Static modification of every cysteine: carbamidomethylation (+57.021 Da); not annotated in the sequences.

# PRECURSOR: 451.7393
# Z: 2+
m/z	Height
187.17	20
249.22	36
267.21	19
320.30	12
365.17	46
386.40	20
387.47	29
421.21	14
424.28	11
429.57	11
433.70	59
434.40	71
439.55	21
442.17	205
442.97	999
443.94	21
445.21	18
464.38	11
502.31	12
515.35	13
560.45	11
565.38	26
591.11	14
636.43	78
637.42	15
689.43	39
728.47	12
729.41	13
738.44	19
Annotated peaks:
m/z 365.17: y3 +AFK
m/z 565.38: y5 +TV
m/z 636.43: y6 +A
m/z 387.47: y7 2+ +H
m/z 249.22: b2-H2O
m/z 442.97: p-H2O 2+
m/z 637.42: y6 iso1
Leading candidate: EHATVAFK (almost certain, 99%)
Formula: C41H63N11O12
Theoretical neutral mass: 901.4658 Da
Order not fixed by the main ion series: T4-V5, A6-K8

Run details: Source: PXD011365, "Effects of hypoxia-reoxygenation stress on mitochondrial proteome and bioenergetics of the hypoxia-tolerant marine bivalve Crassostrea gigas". Origin (species): Magallana gigas. The sample: material: gill mitochondria; extract: phosphoprotein-enriched mitochondrial proteins. Enzymatic digestion was performed using trypsin. Fragment tolerance: 0.5 m/z.